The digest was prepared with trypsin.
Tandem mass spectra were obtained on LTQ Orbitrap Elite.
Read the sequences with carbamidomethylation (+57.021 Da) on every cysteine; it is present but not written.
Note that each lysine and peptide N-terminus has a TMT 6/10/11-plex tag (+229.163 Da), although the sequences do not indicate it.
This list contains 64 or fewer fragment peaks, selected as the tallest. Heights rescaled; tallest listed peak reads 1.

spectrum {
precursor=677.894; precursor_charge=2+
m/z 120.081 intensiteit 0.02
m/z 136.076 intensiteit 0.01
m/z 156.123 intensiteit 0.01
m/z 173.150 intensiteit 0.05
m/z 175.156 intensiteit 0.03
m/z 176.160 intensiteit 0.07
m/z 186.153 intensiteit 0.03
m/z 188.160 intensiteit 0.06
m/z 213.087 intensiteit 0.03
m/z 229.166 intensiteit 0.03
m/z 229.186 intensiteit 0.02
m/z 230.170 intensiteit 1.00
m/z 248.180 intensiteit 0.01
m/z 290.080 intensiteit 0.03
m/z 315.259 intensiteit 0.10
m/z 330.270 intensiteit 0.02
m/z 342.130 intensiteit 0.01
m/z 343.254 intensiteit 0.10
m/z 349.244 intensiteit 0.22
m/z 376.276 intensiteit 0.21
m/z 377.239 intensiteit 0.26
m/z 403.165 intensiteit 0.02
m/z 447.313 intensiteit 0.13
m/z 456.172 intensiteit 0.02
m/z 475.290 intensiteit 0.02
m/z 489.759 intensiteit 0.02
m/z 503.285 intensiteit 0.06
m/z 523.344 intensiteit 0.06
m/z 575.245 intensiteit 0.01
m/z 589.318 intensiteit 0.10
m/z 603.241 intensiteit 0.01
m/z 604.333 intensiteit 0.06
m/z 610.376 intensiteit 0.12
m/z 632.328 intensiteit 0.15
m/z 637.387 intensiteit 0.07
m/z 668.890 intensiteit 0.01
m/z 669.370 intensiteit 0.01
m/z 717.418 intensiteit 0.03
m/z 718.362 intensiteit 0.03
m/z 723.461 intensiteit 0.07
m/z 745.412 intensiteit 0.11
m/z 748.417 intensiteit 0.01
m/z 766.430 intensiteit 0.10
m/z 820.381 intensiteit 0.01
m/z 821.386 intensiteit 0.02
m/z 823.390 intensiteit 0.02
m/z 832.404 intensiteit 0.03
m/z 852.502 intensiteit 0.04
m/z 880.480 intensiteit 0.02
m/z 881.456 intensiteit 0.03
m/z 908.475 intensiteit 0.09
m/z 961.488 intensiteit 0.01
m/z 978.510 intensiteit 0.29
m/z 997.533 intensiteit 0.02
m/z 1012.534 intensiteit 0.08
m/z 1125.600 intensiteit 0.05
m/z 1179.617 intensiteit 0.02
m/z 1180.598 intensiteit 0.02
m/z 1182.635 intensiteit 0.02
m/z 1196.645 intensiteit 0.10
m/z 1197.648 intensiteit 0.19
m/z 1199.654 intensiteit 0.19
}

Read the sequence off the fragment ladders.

The precursor at m/z 677.894 with charge 2+ has a neutral mass of 1353.773 Da.

For the y series, read from the C-terminus and start from water plus a proton (19.018):
y1 376.276: +357.258 = K(+229.16)
y2 447.313: +71.037 = A
y3 610.376: +163.063 = Y
y4 723.461: +113.085 = L/I
y5 852.502: +129.041 = E
y6 1012.534: +160.032 = C(+57.02)
The last y ion falls 342.25 short of MH+, which corresponds to L/I with the terminal +229.16

Beginning at a proton (1.007), read the b ions from the N-terminus:
b1 343.254: +342.247 = L/I with the terminal +229.16
b2 503.285: +160.031 = C(+57.02)
b3 632.328: +129.043 = E
b4 745.412: +113.084 = L/I
b5 908.475: +163.063 = Y
MH+ minus water minus the last b ion: 428.30 = perhaps A + K(+229.16) (order unknown)

The matching sequence is LCELYAK, which has a calculated mass of 1353.773 Da. The masses do not tell L from I, so that choice is not read from the ladders.

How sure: good, 90%
Lower-ranked matches: ICELYAK, speculative, 10%
Explained peaks (best match): y_1 376.28; y_2 447.31; y_3 610.38; y_4 723.46; y_5 852.50; y_6 1012.53; b_1 343.25; b_2 503.29; b_3 632.33; b_4 745.41; b_5 908.48; a_1 315.26; a_2 475.29; a_3 604.33; a_4 717.42; a_5 880.48; precursor-18^2+ 668.89; internal CEL 403.17; imm Y 136.08; whole tag 230.17